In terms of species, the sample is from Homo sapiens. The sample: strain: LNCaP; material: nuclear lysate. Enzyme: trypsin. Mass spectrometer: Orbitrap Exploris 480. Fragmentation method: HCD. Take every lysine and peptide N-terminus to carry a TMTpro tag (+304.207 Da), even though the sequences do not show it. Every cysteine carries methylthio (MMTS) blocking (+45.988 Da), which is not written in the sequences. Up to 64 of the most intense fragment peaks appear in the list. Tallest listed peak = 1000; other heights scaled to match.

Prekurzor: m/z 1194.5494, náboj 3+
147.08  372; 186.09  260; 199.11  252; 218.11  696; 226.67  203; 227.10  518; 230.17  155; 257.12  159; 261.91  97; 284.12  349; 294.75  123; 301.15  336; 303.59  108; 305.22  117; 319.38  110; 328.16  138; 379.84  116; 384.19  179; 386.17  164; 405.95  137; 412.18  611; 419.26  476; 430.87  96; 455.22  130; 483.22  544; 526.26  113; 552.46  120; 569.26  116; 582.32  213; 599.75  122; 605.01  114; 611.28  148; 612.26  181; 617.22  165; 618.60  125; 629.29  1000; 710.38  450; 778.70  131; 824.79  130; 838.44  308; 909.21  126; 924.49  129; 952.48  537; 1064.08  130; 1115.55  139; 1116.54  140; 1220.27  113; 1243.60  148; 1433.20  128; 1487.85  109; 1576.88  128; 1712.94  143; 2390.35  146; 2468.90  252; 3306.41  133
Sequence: NYQQNYQNSESGEKNEGSESAPEGQAQ (0.90)
Modifications: only the fixed ones
Chemical formula: C135[13C]14H227N39[15N]4O59
Precursor error: -4.8 ppm
Matched intensity: 57%
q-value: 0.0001
Protein: Y-box-binding protein 1 (YBX1, P67809)
Position in protein: 157-183
Precursor neutral mass: 3580.626 Da
Peptide ends: one end was not made by the enzyme
Residues the ladder does not order: N8-A21, P22-Q25
Ion assignments:
m/z 629.29: y_6+
m/z 218.11: y_2+
m/z 412.18: int. PEGQ
m/z 483.22: int. PEGQA
m/z 952.48: b_5+
m/z 419.26: b_1+
m/z 710.38: b_3+
m/z 147.08: y_1+
m/z 284.12: int. PEG
m/z 838.44: b_4+
m/z 582.32: b_2+
m/z 612.26: y_6-NH3+
m/z 386.17: y_4-NH3+
m/z 257.12: int. GQA
m/z 1243.60: b_7+
m/z 611.28: y_6-H2O+
m/z 1116.54: b_6+ iso1
m/z 1115.55: b_6+
m/z 328.16: y_3-H2O+
m/z 924.49: a_5+
m/z 305.22: tag ion